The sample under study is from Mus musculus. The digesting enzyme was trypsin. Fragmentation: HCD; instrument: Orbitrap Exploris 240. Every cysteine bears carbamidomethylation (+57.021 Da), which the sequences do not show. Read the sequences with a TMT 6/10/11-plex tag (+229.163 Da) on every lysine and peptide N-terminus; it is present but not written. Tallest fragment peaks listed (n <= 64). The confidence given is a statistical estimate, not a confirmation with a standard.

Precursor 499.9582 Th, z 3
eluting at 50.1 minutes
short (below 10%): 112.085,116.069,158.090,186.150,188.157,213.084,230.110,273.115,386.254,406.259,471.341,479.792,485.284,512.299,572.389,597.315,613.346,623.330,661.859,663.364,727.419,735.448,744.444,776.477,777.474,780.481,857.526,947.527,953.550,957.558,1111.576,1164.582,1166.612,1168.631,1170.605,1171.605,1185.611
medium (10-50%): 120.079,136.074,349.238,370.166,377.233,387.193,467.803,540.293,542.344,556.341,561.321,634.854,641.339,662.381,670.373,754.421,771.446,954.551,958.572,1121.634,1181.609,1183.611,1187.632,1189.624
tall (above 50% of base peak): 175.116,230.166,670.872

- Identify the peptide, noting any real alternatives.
  FYTLKPDR
Probability correct: 99%

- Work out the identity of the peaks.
  112.085: immonium R-17, 120.079: immonium F, 136.074: immonium Y, 158.090: y1-17, 175.116: y1, 213.084: PD internal, 230.166: whole tag, 273.115: y2-17, 349.238: a1, 370.166: y3-17, 377.233: b1, 387.193: y3, 471.341: LK internal, 479.792: y6^2+, 512.299: a2, 540.293: b2, 556.341: b5^2+, 561.321: y7^2+, 572.389: TLK internal, 613.346: a3, 623.330: b3-18, 641.339: b3, 662.381: b7^2+, 727.419: y4-17, 735.448: YTLK internal, 744.444: y4, 754.421: b4, 857.526: y5, 958.572: y6, 1121.634: y7

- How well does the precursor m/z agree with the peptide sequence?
  The mass error is -15.3 ppm, as the calculated m/z is 499.9658.

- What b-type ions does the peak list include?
  b1, b2, b3, b4, b5 and b7.